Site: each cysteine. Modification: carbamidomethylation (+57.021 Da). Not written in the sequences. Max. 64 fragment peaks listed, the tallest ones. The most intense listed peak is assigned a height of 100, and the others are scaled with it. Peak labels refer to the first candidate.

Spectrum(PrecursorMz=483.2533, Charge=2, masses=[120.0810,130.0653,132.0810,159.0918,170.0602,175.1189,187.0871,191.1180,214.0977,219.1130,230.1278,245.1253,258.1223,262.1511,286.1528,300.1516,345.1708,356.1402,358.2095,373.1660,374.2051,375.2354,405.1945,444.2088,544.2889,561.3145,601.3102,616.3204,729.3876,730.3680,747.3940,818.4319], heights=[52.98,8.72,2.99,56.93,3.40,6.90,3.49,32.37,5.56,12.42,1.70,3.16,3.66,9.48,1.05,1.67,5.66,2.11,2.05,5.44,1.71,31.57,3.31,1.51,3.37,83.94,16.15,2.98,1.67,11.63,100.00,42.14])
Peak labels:
175.1189 y1
262.1511 y2
375.2354 y3
561.3145 y4
747.3940 y5
374.2051 y5^2+
818.4319 y6
219.1130 b2
405.1945 b3
245.1253 y2-NH3
358.2095 y3-NH3
544.2889 y4-NH3
729.3876 y5-H2O
730.3680 y5-NH3
191.1180 a2
230.1278 int. AW-CO
258.1223 int. AW
345.1708 int. WW-CO
373.1660 int. WW
120.0810 imm. F
159.0918 imm. W
Rank 1: FAWWLSR
Probability: 99%
PTMs: none
Chemical formula: C49H64N12O9
Calculated mass: 964.4919 Da
Intensity explained: 90%
Bond coverage: 6 of 6
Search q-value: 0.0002
Source protein: protein O-GlcNAcase (LOC113507217, A0A7E5WZK6)
Organism: Trichoplusia ni
Measured neutral mass: 964.492 Da

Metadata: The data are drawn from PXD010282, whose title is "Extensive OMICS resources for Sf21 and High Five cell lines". Species listed for the study: Spodoptera frugiperda and Trichoplusia ni. Sample details: strain: High Five; material: cells; extract: tryptic peptides, high pH reversed-phase prefractionated; method: MaxQuant Andromeda peak list, HCD FTMS. The digestion used trypsin. Charge deconvolution was applied to those fragments whose charge was readable.